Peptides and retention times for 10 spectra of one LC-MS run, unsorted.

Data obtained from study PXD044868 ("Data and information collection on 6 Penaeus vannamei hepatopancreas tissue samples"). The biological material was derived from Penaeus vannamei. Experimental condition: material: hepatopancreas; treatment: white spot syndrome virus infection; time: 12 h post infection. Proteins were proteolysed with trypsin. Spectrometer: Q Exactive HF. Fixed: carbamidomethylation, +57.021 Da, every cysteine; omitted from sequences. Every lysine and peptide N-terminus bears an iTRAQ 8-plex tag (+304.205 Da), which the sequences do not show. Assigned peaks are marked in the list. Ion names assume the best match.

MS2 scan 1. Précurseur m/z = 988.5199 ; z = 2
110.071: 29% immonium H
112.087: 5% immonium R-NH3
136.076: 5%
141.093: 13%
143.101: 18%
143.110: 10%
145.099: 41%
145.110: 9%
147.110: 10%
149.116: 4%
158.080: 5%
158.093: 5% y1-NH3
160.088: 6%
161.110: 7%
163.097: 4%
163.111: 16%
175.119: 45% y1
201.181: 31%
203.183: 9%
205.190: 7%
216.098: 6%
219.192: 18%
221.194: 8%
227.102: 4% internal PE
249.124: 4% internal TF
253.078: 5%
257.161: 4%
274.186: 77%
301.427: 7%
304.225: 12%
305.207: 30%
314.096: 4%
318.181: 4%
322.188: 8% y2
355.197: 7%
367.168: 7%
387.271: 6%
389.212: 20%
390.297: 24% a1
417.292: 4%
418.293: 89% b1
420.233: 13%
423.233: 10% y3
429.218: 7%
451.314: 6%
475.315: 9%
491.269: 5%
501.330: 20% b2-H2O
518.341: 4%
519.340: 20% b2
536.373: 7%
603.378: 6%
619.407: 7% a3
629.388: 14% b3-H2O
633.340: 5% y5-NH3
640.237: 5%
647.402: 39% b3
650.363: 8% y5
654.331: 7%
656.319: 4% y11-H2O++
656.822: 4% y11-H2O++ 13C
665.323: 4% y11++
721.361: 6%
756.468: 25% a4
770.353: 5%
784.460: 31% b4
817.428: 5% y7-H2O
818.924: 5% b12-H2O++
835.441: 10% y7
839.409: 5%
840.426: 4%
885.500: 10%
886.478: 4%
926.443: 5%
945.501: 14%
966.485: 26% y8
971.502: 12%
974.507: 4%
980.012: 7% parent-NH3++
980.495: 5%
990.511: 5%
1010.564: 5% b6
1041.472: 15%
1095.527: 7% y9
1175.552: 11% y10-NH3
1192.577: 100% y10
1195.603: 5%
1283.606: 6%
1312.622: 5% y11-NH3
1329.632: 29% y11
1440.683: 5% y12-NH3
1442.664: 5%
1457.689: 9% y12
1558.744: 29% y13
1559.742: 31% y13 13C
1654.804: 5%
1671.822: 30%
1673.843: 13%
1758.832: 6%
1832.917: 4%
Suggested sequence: ITQHPEMGQNLTFR
Confidence: near certain
Alternatives: none found
tR = 35.9 min

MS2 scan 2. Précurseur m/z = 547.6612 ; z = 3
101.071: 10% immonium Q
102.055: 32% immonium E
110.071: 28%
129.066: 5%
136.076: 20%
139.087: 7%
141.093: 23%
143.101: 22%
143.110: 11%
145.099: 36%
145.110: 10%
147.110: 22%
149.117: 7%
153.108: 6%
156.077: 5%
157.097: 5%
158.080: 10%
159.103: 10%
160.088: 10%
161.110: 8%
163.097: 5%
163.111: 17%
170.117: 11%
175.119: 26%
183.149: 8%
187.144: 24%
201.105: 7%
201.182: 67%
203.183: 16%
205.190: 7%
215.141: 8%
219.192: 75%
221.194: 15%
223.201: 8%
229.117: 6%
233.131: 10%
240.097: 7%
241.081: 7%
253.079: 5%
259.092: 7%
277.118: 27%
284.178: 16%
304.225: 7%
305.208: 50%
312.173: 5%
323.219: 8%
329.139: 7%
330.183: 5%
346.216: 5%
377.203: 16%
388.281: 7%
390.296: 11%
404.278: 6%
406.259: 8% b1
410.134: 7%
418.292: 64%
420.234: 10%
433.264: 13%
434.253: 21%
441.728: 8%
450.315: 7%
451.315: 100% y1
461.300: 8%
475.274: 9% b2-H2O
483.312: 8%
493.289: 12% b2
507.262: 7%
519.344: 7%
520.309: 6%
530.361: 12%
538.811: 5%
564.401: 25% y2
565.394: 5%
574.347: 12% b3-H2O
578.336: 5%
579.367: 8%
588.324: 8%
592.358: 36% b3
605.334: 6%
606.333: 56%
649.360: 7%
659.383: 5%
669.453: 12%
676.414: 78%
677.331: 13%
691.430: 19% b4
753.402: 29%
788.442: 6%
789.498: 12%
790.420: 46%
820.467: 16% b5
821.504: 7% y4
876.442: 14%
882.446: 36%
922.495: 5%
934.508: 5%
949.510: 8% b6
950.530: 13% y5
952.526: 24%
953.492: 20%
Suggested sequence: TSVVEEQLK
Confidence: near certain
Alternatives: none found
tR = 34.0 min

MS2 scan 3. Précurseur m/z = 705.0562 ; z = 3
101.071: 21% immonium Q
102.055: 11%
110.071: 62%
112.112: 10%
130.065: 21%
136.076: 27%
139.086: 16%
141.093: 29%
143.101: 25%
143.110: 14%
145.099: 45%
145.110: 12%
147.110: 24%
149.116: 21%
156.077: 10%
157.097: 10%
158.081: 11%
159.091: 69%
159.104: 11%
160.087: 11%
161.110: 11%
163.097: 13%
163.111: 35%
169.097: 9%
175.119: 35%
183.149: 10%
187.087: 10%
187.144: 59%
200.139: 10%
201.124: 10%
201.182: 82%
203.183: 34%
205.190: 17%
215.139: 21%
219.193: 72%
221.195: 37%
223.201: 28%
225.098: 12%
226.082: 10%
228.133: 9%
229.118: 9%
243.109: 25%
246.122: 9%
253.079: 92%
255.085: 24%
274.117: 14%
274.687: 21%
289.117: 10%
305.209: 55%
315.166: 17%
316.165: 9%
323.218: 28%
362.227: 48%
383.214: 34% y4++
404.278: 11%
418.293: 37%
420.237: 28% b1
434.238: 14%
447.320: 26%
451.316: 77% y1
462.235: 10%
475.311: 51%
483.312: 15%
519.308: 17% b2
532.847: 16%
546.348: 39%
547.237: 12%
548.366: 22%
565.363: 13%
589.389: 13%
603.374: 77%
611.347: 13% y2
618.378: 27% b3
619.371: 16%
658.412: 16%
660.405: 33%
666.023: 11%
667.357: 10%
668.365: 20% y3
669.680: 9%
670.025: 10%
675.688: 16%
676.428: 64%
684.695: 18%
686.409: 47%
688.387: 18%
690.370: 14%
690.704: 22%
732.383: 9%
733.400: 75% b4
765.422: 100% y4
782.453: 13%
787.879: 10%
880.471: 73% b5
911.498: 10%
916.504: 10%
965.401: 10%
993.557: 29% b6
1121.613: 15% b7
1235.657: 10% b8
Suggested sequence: DVVDFIQNLPGCK
Confidence: near certain
Alternatives: none found
tR = 52.8 min

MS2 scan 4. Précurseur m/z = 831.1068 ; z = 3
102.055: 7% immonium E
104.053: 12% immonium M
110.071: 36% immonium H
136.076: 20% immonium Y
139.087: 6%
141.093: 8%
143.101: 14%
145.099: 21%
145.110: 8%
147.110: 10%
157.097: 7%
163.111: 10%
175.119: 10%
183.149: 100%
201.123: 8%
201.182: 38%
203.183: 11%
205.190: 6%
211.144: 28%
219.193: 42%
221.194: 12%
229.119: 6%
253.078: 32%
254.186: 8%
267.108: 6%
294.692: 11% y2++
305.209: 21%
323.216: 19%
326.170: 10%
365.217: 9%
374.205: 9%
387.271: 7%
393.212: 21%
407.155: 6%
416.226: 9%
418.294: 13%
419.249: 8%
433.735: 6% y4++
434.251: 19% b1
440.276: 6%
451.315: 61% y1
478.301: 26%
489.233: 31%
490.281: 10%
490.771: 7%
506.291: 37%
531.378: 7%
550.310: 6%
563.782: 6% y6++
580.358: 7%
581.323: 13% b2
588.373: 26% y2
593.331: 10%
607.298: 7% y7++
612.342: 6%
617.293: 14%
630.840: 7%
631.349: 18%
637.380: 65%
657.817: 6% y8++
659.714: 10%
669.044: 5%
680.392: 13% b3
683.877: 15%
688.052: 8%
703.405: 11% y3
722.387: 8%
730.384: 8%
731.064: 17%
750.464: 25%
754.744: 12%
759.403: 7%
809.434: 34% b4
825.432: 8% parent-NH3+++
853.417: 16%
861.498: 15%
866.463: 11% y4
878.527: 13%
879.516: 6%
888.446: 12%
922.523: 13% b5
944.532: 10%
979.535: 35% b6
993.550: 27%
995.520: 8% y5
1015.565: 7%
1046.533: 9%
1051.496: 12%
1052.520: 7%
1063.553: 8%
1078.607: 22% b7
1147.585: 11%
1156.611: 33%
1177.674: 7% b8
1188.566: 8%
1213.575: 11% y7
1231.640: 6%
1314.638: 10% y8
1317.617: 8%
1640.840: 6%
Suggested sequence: EFVEIGVVTSMEYDHK
Confidence: near certain
Alternatives: none found
tR = 50.7 min

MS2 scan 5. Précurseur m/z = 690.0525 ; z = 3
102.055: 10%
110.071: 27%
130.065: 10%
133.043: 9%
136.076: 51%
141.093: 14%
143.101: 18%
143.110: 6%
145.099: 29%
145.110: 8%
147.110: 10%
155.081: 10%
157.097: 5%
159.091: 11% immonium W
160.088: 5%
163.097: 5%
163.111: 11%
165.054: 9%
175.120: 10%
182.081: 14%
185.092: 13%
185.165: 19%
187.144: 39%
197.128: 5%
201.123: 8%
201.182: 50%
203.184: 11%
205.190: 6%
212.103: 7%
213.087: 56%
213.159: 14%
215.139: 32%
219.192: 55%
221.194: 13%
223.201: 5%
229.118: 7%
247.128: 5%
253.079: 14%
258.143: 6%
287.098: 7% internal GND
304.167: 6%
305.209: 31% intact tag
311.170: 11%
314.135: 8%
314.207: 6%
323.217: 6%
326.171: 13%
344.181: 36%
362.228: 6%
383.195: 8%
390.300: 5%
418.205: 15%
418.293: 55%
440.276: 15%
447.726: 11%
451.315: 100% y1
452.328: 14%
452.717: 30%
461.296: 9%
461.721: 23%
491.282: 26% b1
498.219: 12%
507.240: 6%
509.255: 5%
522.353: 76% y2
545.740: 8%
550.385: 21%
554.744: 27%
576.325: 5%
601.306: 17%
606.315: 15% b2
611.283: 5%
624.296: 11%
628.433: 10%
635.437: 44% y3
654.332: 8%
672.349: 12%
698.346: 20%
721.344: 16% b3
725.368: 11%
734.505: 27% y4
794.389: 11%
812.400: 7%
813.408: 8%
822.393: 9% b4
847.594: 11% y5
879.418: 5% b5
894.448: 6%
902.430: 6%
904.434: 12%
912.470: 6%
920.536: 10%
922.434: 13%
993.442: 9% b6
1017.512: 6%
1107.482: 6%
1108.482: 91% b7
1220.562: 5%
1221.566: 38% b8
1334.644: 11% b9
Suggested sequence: WDDTGNDIIVLAK
Confidence: near certain
Alternatives: none found
tR = 49.5 min

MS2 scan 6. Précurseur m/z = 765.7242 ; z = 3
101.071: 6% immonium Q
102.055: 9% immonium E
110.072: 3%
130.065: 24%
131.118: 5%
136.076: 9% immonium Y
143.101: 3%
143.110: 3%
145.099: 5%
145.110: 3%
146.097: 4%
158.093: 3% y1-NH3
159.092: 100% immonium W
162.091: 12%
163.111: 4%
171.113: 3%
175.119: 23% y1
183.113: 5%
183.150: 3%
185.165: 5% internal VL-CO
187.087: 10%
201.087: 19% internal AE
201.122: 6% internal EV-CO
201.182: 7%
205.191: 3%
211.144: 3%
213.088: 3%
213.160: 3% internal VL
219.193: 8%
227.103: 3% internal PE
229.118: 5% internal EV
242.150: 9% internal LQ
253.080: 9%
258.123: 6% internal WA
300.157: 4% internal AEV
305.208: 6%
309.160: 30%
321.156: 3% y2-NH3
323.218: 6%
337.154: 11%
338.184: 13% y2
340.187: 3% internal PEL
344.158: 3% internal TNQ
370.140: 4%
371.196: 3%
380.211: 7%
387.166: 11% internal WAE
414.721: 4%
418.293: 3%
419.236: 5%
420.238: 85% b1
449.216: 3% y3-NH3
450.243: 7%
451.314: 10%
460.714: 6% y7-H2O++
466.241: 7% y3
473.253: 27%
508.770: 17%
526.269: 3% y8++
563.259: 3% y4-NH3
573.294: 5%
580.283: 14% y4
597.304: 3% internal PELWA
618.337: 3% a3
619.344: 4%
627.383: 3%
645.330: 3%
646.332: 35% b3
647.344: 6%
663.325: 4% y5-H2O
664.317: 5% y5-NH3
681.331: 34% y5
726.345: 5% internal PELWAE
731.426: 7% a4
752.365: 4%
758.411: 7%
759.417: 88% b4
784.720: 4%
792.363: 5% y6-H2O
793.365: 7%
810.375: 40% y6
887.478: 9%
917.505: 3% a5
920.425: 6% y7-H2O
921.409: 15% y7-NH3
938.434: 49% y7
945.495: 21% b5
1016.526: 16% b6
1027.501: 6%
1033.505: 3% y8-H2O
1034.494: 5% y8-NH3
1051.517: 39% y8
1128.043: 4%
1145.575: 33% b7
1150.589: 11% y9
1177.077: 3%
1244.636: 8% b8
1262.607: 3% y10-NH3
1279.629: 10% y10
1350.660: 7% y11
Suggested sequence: DPELWAEVLQETNQYR
Confidence: near certain
Alternatives: none found
tR = 55.0 min

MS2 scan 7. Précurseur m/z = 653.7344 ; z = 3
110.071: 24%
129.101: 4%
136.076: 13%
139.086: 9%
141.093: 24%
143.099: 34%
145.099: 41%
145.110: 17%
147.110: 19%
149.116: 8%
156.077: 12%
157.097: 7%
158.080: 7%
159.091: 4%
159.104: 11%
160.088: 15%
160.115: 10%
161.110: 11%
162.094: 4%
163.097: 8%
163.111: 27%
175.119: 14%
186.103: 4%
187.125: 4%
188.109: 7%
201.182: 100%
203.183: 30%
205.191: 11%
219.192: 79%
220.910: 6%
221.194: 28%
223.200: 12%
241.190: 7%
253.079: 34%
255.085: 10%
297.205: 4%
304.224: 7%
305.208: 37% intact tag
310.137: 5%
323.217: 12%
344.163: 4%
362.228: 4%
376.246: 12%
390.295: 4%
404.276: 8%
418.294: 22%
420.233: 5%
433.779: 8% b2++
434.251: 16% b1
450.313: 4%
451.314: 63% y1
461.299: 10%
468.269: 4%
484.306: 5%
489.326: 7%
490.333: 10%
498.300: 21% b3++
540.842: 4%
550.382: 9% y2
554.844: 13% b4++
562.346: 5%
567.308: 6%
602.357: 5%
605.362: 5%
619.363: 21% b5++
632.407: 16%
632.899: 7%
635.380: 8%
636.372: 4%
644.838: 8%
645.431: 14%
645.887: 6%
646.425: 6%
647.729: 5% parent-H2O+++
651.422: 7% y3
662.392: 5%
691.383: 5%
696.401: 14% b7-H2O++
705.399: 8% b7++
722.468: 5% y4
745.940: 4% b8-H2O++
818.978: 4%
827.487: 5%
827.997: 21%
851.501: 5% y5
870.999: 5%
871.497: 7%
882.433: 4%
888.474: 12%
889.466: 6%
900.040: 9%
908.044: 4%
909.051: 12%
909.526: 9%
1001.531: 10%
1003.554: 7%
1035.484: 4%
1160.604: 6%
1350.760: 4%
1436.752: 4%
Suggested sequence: EKELEATVK
Confidence: near certain
Alternatives: none found
tR = 30.6 min

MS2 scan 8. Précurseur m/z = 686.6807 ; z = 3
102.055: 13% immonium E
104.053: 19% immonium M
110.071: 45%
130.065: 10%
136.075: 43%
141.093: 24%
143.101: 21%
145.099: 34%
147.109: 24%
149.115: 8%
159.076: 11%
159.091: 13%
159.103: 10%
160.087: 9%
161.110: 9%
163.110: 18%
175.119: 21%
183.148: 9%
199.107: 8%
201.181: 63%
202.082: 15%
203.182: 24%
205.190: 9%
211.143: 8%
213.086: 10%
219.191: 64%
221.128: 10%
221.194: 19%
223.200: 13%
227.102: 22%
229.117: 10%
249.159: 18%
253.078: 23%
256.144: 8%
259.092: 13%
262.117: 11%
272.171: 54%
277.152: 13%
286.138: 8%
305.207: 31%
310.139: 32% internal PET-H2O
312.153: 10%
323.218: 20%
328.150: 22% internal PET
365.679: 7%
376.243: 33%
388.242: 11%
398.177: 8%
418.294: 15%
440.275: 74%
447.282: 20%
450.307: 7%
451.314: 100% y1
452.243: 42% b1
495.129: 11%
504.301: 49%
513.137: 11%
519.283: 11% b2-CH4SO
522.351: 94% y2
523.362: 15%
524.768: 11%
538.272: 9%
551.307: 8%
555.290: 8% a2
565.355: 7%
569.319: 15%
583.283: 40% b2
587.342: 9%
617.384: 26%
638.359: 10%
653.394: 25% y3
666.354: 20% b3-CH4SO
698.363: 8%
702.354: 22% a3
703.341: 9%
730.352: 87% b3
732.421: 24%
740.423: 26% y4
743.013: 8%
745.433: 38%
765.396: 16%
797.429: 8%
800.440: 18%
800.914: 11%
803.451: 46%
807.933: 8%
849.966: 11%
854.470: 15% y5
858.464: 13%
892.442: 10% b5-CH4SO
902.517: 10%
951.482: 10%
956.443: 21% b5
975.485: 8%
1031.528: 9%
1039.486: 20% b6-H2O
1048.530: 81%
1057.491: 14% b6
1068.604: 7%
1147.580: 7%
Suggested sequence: M(ox)MFPETFNSMAK
Confidence: very likely
Alternatives: none found
tR = 44.2 min

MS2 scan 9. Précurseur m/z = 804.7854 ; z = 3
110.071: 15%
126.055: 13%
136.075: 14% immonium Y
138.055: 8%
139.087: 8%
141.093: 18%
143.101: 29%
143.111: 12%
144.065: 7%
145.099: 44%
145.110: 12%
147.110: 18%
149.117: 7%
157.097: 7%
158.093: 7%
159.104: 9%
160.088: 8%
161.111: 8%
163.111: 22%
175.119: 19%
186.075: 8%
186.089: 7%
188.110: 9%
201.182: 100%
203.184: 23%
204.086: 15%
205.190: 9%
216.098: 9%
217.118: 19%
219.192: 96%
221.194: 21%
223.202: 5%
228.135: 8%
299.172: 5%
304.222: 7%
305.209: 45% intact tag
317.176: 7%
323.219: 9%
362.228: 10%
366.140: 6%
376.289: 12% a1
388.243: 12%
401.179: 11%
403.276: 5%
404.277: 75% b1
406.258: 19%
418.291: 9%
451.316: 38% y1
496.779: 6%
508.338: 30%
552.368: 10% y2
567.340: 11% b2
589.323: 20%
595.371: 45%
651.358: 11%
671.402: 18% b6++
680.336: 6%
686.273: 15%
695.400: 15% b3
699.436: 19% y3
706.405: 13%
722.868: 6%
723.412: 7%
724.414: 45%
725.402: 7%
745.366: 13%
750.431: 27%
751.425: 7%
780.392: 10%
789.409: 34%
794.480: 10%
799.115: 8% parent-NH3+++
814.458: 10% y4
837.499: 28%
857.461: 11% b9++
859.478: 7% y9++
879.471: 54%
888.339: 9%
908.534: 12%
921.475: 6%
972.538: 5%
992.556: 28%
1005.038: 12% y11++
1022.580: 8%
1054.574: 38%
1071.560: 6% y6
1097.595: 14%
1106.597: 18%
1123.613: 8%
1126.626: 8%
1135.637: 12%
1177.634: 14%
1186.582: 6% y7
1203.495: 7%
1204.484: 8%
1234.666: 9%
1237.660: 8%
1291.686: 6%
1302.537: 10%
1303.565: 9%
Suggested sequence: VYQVKDQEDFTK
Confidence: near certain
Alternatives: none found
Probably mixed in: TSTGVEINAGGTNALESGK/3 at m/z 805.43, with 508.338 is y2, 595.371 is y3, 651.358 is b4, 724.414 is y4, 750.431 is b5, 837.499 is y5, 879.471 is b6, 908.534 is y6, 992.556 is b7, 1022.580 is y7, 1106.597 is b8, 1123.613 is y8, 1177.634 is b9, 1237.660 is y10
tR = 34.0 min

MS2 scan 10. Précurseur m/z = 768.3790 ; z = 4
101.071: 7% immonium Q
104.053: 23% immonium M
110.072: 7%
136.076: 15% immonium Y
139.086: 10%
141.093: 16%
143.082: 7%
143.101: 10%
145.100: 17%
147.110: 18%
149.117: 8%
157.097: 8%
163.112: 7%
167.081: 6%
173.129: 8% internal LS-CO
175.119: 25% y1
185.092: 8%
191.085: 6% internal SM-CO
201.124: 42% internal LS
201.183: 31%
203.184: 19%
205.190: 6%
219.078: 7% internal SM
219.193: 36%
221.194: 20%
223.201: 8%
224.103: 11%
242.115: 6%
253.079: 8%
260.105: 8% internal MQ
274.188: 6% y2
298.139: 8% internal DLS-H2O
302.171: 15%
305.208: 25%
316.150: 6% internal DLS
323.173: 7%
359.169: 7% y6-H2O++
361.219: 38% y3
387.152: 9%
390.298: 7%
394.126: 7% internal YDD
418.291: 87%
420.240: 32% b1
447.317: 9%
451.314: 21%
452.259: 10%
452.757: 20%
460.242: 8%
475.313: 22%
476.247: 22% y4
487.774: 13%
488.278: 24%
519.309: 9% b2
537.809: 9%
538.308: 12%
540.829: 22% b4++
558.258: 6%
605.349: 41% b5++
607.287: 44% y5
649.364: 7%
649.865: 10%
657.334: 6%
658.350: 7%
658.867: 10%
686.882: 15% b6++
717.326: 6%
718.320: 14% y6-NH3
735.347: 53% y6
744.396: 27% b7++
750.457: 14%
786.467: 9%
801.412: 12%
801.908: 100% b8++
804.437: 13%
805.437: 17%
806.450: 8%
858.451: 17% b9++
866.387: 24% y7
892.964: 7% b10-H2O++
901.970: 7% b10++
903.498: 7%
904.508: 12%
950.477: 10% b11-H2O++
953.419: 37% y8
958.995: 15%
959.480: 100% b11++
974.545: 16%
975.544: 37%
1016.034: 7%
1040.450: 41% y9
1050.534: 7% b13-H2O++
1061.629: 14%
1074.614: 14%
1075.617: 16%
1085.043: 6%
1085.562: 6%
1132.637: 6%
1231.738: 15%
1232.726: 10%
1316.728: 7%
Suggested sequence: DVKEEYDDLSDLSSMQMDSVR
Confidence: near certain
Alternatives: none found
tR = 48.2 min